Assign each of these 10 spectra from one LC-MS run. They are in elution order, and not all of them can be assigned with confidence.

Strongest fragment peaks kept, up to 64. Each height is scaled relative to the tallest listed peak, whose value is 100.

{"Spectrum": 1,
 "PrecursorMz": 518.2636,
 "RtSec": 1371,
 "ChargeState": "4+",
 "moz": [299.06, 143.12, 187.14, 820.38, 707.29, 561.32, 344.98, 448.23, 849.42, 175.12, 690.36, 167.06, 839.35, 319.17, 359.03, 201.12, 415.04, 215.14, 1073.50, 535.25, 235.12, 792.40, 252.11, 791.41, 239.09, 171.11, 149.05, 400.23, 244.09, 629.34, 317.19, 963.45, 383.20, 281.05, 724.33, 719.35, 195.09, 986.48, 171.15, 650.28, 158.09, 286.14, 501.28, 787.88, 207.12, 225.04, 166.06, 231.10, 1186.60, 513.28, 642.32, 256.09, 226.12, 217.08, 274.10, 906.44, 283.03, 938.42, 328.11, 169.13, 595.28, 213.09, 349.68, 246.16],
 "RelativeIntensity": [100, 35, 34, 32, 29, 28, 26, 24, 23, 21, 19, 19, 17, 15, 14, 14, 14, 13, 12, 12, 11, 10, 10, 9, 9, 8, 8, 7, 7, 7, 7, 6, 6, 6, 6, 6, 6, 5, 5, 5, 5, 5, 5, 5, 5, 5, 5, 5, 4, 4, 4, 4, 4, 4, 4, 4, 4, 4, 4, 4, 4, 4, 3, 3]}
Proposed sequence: GLDLPHGGHLSHGYQTPQR
How sure: near certain, 99%
Also possible: none close
PTMs: none; Calculated monoisotopic mass: 2069.0191 Da; Taxon: Madurella mycetomatis; Precursor neutral mass: 2069.025 Da
Peak labels: 175.12 = y1, 400.23 = y3, 501.28 = y4, 629.34 = y5, 792.40 = y6, 849.42 = y7, 986.48 = y8, 1073.50 = y9, 1186.60 = y10, 719.35 = y13++, 787.88 = y14++, 171.11 = b2, 286.14 = b3, 690.36 = b7, 158.09 = y1-NH3, 383.20 = y3-NH3, 143.12 = a2, 252.11 = internal HGG

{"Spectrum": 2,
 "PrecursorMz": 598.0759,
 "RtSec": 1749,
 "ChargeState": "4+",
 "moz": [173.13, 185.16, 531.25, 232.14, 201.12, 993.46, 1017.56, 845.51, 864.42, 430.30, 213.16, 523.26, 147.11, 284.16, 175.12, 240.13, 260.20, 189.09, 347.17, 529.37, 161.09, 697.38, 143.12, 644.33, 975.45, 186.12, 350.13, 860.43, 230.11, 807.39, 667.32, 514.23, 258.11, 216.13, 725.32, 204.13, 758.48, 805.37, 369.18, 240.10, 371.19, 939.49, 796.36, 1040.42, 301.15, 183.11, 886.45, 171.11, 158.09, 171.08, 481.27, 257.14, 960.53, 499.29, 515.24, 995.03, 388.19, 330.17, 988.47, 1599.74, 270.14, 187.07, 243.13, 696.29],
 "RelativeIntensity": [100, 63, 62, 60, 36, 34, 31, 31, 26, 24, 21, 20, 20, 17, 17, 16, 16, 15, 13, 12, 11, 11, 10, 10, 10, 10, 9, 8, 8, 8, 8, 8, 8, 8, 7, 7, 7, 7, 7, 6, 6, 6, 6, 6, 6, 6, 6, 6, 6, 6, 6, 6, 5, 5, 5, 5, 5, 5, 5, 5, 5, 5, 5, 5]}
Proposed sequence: IVTSIEQKEESKGN[Deamidated]STQVGLIK
How sure: very likely, 90%
Also possible: none close
PTMs: deamidation on N14; Calculated monoisotopic mass: 2388.2748 Da; Taxon: Madurella mycetomatis; Precursor neutral mass: 2388.274 Da
Peak labels: 147.11 = y1, 260.20 = y2, 430.30 = y4, 529.37 = y5, 758.48 = y7, 845.51 = y8, 960.53 = y9, 1017.56 = y10, 995.03 = y18++, 213.16 = b2, 185.16 = a2, 301.15 = internal KGN[Deamidated], 330.17 = internal SIE, 371.19 = internal IEQ, 499.29 = internal IEQK

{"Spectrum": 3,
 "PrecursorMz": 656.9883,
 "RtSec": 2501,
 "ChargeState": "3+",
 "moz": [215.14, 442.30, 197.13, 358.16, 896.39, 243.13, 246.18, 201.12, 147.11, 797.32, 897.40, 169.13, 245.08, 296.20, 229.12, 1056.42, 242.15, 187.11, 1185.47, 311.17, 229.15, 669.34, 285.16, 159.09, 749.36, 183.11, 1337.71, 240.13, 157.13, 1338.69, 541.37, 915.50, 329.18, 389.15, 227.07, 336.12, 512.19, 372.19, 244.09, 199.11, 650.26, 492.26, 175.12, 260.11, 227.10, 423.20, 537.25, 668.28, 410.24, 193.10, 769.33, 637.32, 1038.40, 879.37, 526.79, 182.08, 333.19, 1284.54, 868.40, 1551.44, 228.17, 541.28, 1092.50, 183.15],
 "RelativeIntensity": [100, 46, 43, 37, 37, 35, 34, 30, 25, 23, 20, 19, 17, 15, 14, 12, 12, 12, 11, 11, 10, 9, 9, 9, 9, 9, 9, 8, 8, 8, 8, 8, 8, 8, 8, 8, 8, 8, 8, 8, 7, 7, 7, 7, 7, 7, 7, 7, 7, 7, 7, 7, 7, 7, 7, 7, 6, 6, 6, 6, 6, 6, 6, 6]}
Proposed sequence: LEDLC[Carbamidomethyl]PSTHNMEVPVVK picked at isotope +1
How sure: near certain, 99%
Also possible: none close
PTMs: carbamidomethylation on C5; Calculated monoisotopic mass: 1966.9492 Da; Taxon: Madurella mycetomatis; Precursor neutral mass: 1967.943 Da (M+1 peak)
Peak labels: 147.11 = y1, 246.18 = y2, 442.30 = y4, 541.37 = y5, 915.50 = y8, 526.79 = y9++, 669.34 = y12++, 749.36 = y13++, 243.13 = b2, 358.16 = b3, 228.17 = y2-H2O, 229.15 = y2-NH3, 215.14 = a2, 296.20 = internal VPV, 389.15 = internal DLC[Carbamidomethyl], 423.20 = internal PSTH, 512.19 = internal HNME, 668.28 = internal PSTHNM

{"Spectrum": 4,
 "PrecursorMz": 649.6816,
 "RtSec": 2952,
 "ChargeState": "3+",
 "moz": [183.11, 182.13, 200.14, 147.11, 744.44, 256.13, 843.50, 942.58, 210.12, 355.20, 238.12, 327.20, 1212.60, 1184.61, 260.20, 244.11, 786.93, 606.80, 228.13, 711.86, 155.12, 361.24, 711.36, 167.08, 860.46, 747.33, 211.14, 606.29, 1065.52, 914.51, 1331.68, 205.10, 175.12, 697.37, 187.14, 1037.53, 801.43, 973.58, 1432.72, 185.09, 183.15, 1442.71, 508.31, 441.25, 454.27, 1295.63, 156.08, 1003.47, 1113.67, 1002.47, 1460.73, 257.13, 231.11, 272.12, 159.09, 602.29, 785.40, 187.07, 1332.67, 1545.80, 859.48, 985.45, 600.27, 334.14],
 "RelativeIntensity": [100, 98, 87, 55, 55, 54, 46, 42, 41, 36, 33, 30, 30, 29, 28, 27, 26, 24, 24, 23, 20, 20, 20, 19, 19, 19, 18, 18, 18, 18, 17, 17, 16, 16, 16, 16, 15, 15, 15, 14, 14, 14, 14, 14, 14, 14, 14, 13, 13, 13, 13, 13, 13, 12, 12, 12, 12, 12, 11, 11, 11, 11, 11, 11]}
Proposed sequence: QVFGEEQRPGTPLFTIK
How sure: very likely, 90%
Also possible: none close
PTMs: none; Calculated monoisotopic mass: 1946.0262 Da; Taxon: Madurella mycetomatis; Precursor neutral mass: 1946.023 Da
Peak labels: 147.11 = y1, 260.20 = y2, 361.24 = y3, 508.31 = y4, 973.58 = y9, 786.93 = y14++, 860.46 = y15++, 228.13 = b2, 210.12 = b2-H2O, 606.29 = b11-H2O++, 711.36 = b13-H2O++, 200.14 = a2, 238.12 = internal PGT-H2O, 256.13 = internal PGT, 334.14 = internal FGE, 606.80 = b11-H2O++ 13C, 711.86 = b13-H2O++ 13C

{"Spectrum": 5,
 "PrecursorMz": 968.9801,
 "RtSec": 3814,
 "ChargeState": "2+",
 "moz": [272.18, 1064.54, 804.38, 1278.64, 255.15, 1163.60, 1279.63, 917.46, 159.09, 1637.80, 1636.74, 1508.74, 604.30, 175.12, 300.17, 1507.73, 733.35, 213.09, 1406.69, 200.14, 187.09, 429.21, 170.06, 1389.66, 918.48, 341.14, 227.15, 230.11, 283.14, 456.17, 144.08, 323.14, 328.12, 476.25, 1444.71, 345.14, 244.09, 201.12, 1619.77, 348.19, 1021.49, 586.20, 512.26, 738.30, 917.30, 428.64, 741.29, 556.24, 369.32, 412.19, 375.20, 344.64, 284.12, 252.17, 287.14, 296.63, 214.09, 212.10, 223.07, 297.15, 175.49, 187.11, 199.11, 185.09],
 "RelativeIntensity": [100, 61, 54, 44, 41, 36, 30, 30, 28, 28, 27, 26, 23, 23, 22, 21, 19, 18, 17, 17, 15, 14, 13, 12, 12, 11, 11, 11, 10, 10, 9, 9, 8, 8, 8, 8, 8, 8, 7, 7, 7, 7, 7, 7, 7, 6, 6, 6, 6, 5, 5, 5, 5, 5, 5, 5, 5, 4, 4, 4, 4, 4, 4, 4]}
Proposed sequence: WIETQDVFLAEQTAER picked at isotope +1
How sure: near certain, 99%
Also possible: none close
PTMs: none; Calculated monoisotopic mass: 1934.9374 Da; Taxon: Madurella mycetomatis; Precursor neutral mass: 1935.946 Da (M+1 peak)
Peak labels: 175.12 = y1, 375.20 = y3, 476.25 = y4, 604.30 = y5, 733.35 = y6, 804.38 = y7, 917.46 = y8, 1064.54 = y9, 1163.60 = y10, 1278.64 = y11, 1406.69 = y12, 1507.73 = y13, 300.17 = b2, 429.21 = b3, 1389.66 = y12-NH3, 1619.77 = y14-NH3, 512.26 = b4-H2O, 272.18 = a2, 212.10 = internal TQ-H2O, 230.11 = internal TQ, 244.09 = internal QD, 345.14 = internal TQD, 159.09 = immonium W, 1508.74 = y13 13C

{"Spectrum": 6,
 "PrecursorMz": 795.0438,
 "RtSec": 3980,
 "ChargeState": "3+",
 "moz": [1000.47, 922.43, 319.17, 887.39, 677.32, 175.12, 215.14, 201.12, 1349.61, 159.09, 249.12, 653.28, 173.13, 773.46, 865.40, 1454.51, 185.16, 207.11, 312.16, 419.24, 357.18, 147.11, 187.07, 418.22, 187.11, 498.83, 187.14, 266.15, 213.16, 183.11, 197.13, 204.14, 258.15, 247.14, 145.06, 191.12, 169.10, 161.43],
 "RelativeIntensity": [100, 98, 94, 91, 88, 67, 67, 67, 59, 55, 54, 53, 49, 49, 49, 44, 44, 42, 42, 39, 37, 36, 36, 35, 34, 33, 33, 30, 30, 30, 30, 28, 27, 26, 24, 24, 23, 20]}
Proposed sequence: ADEHVTAYLFAELGTSGSVDGSR picked at isotope +1
How sure: very likely, 90%
Also possible: none close
PTMs: none; Calculated monoisotopic mass: 2381.1135 Da; Taxon: Madurella mycetomatis; Precursor neutral mass: 2382.110 Da (M+1 peak)
Peak labels: 175.12 = y1, 319.17 = y3, 677.32 = y7, 865.40 = y9, 922.43 = y10, 187.07 = b2, 653.28 = b6, 887.39 = b8, 1000.47 = b9

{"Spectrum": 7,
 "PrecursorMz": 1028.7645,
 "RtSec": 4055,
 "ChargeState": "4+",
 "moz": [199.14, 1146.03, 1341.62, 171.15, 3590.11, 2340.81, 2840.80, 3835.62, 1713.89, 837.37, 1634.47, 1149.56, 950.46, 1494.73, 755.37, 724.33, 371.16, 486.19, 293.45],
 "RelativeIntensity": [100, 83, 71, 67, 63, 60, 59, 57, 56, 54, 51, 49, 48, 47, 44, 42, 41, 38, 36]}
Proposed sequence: VVFIEDYNVSKAEIIVPASDISEHISTAGTEASGTSNMK picked at isotope +2
How sure: toss-up, 60%
Also possible: none close
Precursor neutral mass: 4111.029 Da (M+2 peak)
Peak labels: 724.33 = y7, 1341.62 = y14, 1146.03 = y23++, 199.14 = b2, 1494.73 = b13, 1149.56 = b10-NH3, 171.15 = a2, 371.16 = internal PASD

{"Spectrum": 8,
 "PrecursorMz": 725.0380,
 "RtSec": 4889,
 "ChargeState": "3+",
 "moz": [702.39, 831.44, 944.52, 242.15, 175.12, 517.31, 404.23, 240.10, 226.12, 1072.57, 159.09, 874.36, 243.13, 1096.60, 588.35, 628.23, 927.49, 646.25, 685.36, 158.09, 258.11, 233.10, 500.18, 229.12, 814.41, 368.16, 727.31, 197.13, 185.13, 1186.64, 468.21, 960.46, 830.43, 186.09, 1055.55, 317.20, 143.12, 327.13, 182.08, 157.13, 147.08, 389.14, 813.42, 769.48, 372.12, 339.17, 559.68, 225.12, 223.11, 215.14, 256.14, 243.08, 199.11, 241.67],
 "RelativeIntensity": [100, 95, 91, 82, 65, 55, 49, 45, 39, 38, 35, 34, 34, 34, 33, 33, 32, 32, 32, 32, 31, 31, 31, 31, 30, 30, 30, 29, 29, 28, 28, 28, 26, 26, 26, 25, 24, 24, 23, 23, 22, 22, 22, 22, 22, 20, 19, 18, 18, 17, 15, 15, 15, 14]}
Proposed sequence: EMEQQVEILQLENALSAAR picked at isotope +1
How sure: near certain, 99%
Also possible: none close
PTMs: none; Calculated monoisotopic mass: 2171.0892 Da; Taxon: Madurella mycetomatis; Precursor neutral mass: 2172.092 Da (M+1 peak)
Peak labels: 175.12 = y1, 317.20 = y3, 404.23 = y4, 517.31 = y5, 588.35 = y6, 702.39 = y7, 831.44 = y8, 944.52 = y9, 1072.57 = y10, 646.25 = b5, 874.36 = b7, 158.09 = y1-NH3, 685.36 = y7-NH3, 813.42 = y8-H2O, 814.41 = y8-NH3, 927.49 = y9-NH3, 1055.55 = y10-NH3, 243.08 = b2-H2O, 372.12 = b3-H2O, 500.18 = b4-H2O, 628.23 = b5-H2O, 727.31 = b6-H2O, 233.10 = a2, 157.13 = internal AL-CO, 185.13 = internal AL, 186.09 = internal NA, 215.14 = internal EI-CO, 225.12 = internal EI-H2O, 240.10 = internal EQ-H2O, 242.15 = internal LQ, 243.13 = internal EI, 258.11 = internal EQ

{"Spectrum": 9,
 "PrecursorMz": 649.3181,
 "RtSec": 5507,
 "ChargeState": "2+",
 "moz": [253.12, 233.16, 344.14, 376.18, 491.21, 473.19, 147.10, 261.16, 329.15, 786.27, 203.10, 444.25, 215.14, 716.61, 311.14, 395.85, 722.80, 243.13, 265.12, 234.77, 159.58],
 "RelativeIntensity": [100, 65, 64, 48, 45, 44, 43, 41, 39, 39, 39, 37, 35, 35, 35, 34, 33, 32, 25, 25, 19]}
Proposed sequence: FLDDLEQALYA
How sure: likely, 75%
Also possible: none close
Precursor neutral mass: 1296.622 Da
Peak labels: 253.12 = y2, 261.16 = b2, 376.18 = b3, 491.21 = b4, 233.16 = a2, 311.14 = internal EQA-H2O, 329.15 = internal EQA, 344.14 = internal LDD

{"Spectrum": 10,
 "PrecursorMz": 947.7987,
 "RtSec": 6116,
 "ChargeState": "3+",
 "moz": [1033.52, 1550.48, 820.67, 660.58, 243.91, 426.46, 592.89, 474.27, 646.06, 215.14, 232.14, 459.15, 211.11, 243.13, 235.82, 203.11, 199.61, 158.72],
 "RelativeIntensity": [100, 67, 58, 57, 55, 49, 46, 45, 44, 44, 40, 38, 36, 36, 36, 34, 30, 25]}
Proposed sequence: ELLSSYGFDGDNTPVVLGSALC[Carbamidomethyl]ALEGR picked at isotope +1
How sure: toss-up, 60%
Also possible: none close
Precursor neutral mass: 2840.374 Da (M+1 peak)
Peak labels: 232.14 = y2, 474.27 = y4, 1033.52 = y10, 243.13 = b2, 215.14 = a2

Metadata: Derived from Madurella mycetomatis. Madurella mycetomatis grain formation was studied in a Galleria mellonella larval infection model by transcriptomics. Recorded for this sample: strain: MM55; material: mycelia; treatment: iron limitation; time: 7 days; medium: iron-deplete yeast nitrogen base with glucose and glutamine, pH 6.5; extract: SDS lysate, FASP tryptic digest. Proteolysis: trypsin. Instrument = Q Exactive; fragmentation = HCD.